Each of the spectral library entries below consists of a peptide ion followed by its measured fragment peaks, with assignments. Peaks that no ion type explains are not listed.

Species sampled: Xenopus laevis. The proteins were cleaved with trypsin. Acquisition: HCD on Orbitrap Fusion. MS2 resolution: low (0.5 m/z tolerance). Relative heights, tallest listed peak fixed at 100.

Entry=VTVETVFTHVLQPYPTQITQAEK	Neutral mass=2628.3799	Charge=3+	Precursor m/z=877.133
No. M/Z int ion
1 136.17 12 imm(Y)
2 147.15 8 y1
3 183.14 20 b2-H2O
4 201.04 37 b2
5 282.13 19 b3-H2O
6 347.24 11 y3
7 429.28 8 b4
8 475.23 8 y4
9 508.40 35 y9 2+
10 512.25 10 b5-H2O
11 576.23 20 y5
12 638.53 8 y11 2+
13 689.26 9 y6
14 726.41 15 b13 2+
15 817.45 15 y7
16 918.44 13 y8
17 997.53 9 y9-H2O
18 1014.47 9 b9
19 1015.48 100 y9
20 1016.46 64 y9 isotope
21 1101.27 9 y19 2+
22 1113.54 20 b10
23 1114.68 14 b10 isotope
24 1178.50 8 y10
25 1215.40 14 y21 2+
26 1226.75 19 b11
27 1275.62 50 y11
28 1276.62 47 y11 isotope
29 1354.76 26 b12
30 1355.68 26 b12 isotope
Certainty: 0.99